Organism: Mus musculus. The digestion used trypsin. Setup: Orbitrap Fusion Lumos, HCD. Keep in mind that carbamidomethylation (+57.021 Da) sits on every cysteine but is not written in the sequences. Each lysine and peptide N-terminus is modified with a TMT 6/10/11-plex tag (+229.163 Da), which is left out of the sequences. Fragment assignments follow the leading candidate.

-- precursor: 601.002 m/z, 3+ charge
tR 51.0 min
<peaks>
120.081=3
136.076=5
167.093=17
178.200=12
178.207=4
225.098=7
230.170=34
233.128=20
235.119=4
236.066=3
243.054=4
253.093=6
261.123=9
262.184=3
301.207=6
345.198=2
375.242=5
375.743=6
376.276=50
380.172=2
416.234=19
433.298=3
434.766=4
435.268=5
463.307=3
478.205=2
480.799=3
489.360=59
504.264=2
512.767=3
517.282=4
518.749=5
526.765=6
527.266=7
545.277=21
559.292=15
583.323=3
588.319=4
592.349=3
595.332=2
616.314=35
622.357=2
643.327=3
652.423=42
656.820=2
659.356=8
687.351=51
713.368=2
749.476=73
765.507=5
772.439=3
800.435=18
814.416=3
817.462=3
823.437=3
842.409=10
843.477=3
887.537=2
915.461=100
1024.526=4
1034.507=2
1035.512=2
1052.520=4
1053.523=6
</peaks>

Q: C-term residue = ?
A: Lysine, symbol K.

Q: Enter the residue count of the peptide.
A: Peptide length = 12 residues.

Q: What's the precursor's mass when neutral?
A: From (m/z − 1.00728) × 3 we get 1799.984 Da.

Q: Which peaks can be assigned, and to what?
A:
mz,ion
136.076,Y immonium
225.098,int. DH-CO
230.170,tag ion
233.128,int. PY-CO
235.119,int. HP
253.093,int. DH
261.123,int. PY
301.207,b1
375.242,y4++
376.276,y1
416.234,b2
489.360,y2
517.282,a3
526.765,b8++
527.266,b3-H2O
545.277,b3
588.319,a4
616.314,b4
652.423,y3
656.820,b10++
659.356,a5
687.351,b5
713.368,b11++
749.476,y4
772.439,a6
800.435,b6
915.461,b7
1024.526,a8
1034.507,b8-H2O
1035.512,b8-H2O iso1
1052.520,b8

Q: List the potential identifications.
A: ADEAALDHPYLK, 99%

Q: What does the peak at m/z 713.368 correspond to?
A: Peak at m/z 713.368, assigned b11++: the first 11 residues (ADEAALDHPYL), charge 2+.

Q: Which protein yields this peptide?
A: COMM domain-containing protein 3 (Commd3, Q63829), residues 41 to 52.

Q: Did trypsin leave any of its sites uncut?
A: There are none.